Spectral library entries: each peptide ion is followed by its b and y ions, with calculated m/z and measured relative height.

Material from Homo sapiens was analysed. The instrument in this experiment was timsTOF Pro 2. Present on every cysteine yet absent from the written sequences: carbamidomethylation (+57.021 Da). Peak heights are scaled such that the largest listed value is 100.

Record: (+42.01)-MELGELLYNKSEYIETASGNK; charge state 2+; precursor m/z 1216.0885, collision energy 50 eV
405.209 37 y4+
416.185 100 b3+
473.206 19 b4+
577.294 34 y6+
706.337 58 y7+
715.333 9 b6+
819.421 31 y8+
828.417 8 b7+
991.480 9 b8+
1198.559 38 y11+
1440.697 17 y13+

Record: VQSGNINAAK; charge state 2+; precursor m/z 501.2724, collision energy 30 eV
228.134 7 b2+
289.187 21 y3+
372.188 8 b4+
403.230 37 y4+
486.231 9 b5+
516.314 29 y5+
630.357 3 y6+
687.378 18 y7+
713.358 15 b7+
774.410 100 y8+
784.395 13 b8+
902.469 14 y9+

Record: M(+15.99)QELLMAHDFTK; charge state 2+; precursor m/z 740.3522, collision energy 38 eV
248.160 38 y2+
276.101 56 b2+
395.229 24 y3+
405.144 91 b3+
510.256 100 y4+
518.228 12 b4+
631.312 80 b5+
647.315 92 y5+
718.352 52 y6+
762.352 44 b6+
833.390 29 b7+
849.392 67 y7+
962.476 63 y8+
1075.560 25 y9+
1204.603 54 y10+
1232.544 9 b10+
1332.662 19 y11+